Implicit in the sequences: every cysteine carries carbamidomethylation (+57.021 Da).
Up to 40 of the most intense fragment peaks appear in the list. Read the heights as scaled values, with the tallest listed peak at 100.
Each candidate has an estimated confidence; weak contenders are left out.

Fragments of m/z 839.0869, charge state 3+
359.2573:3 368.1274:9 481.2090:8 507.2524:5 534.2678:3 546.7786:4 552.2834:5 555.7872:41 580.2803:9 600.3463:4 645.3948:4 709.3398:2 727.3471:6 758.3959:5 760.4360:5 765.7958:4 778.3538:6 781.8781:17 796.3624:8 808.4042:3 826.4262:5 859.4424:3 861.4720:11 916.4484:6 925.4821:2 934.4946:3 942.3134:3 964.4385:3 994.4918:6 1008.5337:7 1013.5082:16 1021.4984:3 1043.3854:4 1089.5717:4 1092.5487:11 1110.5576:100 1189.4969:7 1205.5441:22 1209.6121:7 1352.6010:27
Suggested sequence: GYM[Oxidation]LVPYATFFVPPGTGGGGGGTPAK
Match confidence: probable
Mass error: +5.4 ppm | Share of listed intensity explained: 57% | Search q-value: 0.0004 | Observed mass: 2514.239 Da | Order not fixed by the main ion series: G1-M3, P6-F11, T16-K26
Assignments:
859.4424 y11
916.4484 y12
1013.5082 y13
507.2524 y13²⁺
1110.5576 y14
555.7872 y14²⁺
1209.6121 y15
368.1274 b3
481.2090 b4
580.2803 b5
1092.5487 y14-H2O
546.7786 y14-H2O²⁺
552.2834 a5
727.3471 int. PYATFF

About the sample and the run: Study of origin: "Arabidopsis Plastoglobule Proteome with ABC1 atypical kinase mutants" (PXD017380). Derived from Arabidopsis thaliana. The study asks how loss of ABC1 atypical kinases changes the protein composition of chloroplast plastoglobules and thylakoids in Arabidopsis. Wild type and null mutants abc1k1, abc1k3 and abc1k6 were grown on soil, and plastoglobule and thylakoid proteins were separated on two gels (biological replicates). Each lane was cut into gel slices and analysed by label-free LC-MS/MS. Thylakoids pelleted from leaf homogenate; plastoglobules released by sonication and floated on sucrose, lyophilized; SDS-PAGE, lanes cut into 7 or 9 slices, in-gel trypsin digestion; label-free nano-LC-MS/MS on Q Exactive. Conditions of this sample: strain: Col-0; time: 2.5 weeks growth; medium: soil, 16 hour photoperiod. Digested with trypsin. Measurements were performed with Q Exactive as the instrument.